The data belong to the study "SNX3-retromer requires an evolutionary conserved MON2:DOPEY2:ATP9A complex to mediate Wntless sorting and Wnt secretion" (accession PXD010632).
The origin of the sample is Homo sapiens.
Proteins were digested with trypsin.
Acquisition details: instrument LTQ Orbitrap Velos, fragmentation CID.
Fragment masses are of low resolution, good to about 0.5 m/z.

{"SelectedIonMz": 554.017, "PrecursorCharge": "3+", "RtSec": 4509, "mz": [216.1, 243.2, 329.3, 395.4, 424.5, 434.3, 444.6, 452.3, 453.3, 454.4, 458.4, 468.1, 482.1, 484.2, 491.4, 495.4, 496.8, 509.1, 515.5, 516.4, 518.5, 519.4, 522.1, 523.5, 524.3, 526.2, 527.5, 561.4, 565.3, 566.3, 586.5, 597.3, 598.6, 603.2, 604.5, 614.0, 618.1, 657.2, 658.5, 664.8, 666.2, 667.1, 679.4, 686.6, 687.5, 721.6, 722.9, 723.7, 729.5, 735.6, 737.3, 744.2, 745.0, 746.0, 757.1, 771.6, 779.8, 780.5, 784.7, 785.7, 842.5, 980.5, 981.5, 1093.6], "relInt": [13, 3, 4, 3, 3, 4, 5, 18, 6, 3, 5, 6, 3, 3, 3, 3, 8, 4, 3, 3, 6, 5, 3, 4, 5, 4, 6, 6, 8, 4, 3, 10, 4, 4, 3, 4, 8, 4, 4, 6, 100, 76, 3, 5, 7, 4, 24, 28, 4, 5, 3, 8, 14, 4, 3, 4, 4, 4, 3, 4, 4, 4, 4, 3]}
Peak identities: y5 = 597.3, y6 +K[+4.0251] = 729.5, y7 +L = 842.5, y9++ +FK[+4.0251] = 561.4, y10++ +I = 618.1, y11++ +P = 666.2, y12++ +L = 722.9, b2 +TN = 216.1, b3 +L = 329.3
Likeliest peptide: TNLPIFK[+4.0251]LK[+4.0251]ESTVR[+6.0201] (confidence 99%)
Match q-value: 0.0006; Protein: Sorting nexin-3 (SNX3, O60493); Protein positions: 55-68; Taxon: Homo sapiens; Precursor neutral mass: 1659.029 Da; Order taken from the database: T1-N2, F6-K7, E10-R14